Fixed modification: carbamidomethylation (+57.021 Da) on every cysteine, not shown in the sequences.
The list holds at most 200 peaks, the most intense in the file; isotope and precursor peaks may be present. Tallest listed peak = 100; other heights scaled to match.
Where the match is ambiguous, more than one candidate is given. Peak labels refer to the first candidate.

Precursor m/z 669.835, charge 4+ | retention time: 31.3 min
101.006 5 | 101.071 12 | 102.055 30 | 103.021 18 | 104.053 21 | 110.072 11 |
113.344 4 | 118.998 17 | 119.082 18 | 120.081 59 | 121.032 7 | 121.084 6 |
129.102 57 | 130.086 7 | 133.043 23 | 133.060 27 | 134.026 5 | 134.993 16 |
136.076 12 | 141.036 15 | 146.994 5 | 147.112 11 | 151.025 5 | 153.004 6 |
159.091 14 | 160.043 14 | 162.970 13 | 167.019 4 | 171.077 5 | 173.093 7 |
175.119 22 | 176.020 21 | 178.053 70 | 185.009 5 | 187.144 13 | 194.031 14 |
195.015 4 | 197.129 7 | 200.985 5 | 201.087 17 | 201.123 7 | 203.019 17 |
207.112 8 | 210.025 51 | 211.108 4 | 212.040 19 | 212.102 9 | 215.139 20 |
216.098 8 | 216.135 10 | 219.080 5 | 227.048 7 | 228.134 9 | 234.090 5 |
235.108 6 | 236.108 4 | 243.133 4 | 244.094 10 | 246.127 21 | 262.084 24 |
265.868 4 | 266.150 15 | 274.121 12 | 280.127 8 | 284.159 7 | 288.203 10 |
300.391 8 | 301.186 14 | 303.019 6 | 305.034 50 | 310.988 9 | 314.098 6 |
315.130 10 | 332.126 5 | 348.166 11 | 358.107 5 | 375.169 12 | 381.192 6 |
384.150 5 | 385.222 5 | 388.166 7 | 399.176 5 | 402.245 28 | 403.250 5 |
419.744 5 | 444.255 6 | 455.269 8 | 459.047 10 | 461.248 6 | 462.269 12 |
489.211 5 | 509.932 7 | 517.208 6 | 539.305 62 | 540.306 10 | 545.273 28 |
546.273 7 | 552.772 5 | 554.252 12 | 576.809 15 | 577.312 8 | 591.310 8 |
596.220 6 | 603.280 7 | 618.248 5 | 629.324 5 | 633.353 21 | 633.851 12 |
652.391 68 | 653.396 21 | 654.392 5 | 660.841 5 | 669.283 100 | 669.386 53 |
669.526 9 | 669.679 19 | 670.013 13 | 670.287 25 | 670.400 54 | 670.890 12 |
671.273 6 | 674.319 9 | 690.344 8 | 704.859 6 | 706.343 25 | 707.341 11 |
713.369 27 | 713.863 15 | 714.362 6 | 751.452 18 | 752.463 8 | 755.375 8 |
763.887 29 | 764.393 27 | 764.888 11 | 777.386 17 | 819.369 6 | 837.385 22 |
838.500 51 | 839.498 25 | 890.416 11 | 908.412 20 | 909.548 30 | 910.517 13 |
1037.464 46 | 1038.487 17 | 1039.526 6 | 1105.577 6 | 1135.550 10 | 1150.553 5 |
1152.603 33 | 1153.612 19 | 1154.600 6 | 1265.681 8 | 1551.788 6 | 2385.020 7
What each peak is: 175.119 is y1 +R | 288.203 is y2 +L | 402.245 is y3 +N | 539.305 is y4 +H | 652.391 is y5 +L | 751.452 is y6 +V | 838.500 is y7 +S | 419.744 is y7++ | 455.269 is y8++ +A | 1152.603 is y10 +NE | 576.809 is y10++ | 1265.681 is y11 +L | 633.353 is y11++ | 713.369 is y12++ +C | 763.887 is y13++ +T | 235.108 is b2 +FS | 462.269 is b4 +KV | 591.310 is b5 +E | 706.343 is b6 +D | 837.385 is b7 +M | 908.412 is b8 +A | 1037.464 is b9 +E | 1150.553 is b10 +L | 385.222 is y3-NH3 | 704.859 is y12-NH3++ | 755.375 is y13-NH3++ | 444.255 is b4-H2O | 819.369 is b7-H2O | 890.416 is b8-H2O | 207.112 is a2 | 315.130 is int. NEA | 332.126 is int. MAE | 375.169 is int. LTC | 388.166 is int. CLN | 489.211 is int. TCLN | 517.208 is int. CLNE | 102.055 is E immonium | 104.053 is M immonium | 110.072 is H immonium | 120.081 is F immonium | 133.043 is C(cam) immonium | 121.084 is F immonium isotope | 403.250 is y3 isotope | 540.306 is y4 isotope | 577.312 is y10++ isotope | 633.851 is y11++ isotope | 653.396 is y5 isotope | 707.341 is b6 isotope | 764.393 is y13++ isotope | 764.888 is y13++ 2nd isotope | 839.498 is y7 isotope | 1153.612 is y10 isotope
Candidates:
- FSKVEDMAELTCLNEASVLHNLR (confidence 99%)
PTMs: only the fixed ones
Formula: C114H186N32O38S2
Monoisotopic mass: 2675.3047 Da
Backbone bonds with an ion: 19 of 22
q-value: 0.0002
Protein: Myosin-11 (Myh11, O08638)
Taxon: Mus musculus
Precursor neutral mass: 2675.311 Da
Order not shown by the fragments: F1-S2, K3-V4, N14-E15

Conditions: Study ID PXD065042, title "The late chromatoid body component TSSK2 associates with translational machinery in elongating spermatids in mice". In terms of species, the sample is from Mus musculus. Experimental condition: strain: C57BL/6; material: testis lysate; treatment: anti-TSSK2 immunoprecipitation; extract: co-immunoprecipitation on Protein G beads. Protein cleavage by trypsin. Fragmentation by HCD; spectra measured on Q Exactive HF.